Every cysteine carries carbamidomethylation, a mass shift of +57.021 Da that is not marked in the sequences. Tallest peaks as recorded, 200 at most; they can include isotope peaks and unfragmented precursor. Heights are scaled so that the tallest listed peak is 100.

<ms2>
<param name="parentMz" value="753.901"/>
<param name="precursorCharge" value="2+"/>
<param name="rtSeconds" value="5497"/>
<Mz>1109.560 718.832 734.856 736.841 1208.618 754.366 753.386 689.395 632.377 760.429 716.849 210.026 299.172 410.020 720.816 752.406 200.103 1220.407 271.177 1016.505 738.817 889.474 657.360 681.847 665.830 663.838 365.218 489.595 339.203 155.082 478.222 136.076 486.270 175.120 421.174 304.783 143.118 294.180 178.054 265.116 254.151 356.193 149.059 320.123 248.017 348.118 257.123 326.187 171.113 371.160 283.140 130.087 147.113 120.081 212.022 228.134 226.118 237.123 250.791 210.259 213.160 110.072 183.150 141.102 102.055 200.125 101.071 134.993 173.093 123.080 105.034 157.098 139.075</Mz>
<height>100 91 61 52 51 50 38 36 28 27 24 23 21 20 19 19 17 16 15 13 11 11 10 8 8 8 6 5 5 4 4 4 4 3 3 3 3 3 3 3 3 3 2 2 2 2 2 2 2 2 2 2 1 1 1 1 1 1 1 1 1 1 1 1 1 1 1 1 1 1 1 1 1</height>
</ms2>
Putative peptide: GAAVVGYEAGPGIAFK
Confidence: near certain, 99%
Theoretical neutral mass: 1505.7878 Da
Bonds covered: 10 of 15
Organism: Chlamydomonas reinhardtii
Precursor neutral mass: 1505.787 Da
Residues whose order the peaks leave open: G1-A3, G6-Y7, P11-I13
Fragment matches: 1109.560 y11 | 1208.618 y12 | 689.395 y7 | 632.377 y6 | 760.429 y8 | 299.172 b4 | 200.103 b3 | 271.177 a4 | 889.474 y9 | 365.218 y3 | 339.203 internal-PGIA | 155.082 internal-GP | 136.076 immonium Y | 486.270 internal-PGIAF | 421.174 internal-GYEA | 143.118 internal-AV-28 | 294.180 y2 | 171.113 internal-AV | 283.140 internal-AGPG | 130.087 y1-17 | 147.113 y1 | 120.081 immonium F | 226.118 internal-AGP | 102.055 immonium E | 101.071 a2 | 157.098 internal-VG

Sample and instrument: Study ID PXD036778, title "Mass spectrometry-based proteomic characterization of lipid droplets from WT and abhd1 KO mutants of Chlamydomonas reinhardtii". Source species: Chlamydomonas reinhardtii. Recorded for this sample: material: isolated lipid droplets; treatment: nitrogen starvation; genotype: abhd1-2 knockout. Proteins were subjected to digestion with trypsin. Acquired on Q Exactive HF.